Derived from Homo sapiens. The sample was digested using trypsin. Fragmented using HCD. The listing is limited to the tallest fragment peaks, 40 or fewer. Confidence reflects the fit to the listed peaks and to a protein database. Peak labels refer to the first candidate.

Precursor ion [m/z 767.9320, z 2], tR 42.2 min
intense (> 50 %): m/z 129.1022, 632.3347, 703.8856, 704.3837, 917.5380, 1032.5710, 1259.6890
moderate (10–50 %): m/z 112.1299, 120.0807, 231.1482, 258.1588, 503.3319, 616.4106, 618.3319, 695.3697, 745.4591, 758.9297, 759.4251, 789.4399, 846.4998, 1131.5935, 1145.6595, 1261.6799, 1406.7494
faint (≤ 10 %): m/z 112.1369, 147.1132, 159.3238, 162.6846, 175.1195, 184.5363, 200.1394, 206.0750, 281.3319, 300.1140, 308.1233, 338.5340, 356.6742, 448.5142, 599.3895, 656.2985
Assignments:
mz,ion
147.1132,y1 +K
503.3319,y4 +SIR
616.4106,y5 +L
745.4591,y6 +E
846.4998,y7 +T
917.5380,y8 +A
1032.5710,y9 +D
1145.6595,y10 +L
1259.6890,y11 +N
1406.7494,y12 +F
703.8856,y12++
618.3319,b5
129.1022,y1-H2O
599.3895,y5-NH3
695.3697,y12-NH3++
258.1588,b2-H2O
758.9297,parent-H2O++
759.4251,parent-NH3++
120.0807,Imm-F
704.3837,y12++ 13C
Ranking:
- KFNLDATELSIRK - 99%
Modified residues: none | Theoretical neutral mass: 1533.8515 Da | Mass error: -1.3 ppm | Intensity explained: 72% | Bonds covered: 10 of 12 | Protein: Syntaxin-6 (STX6, O43752) | Measured neutral mass: 1533.849 Da | Order not shown by the fragments: S10-R12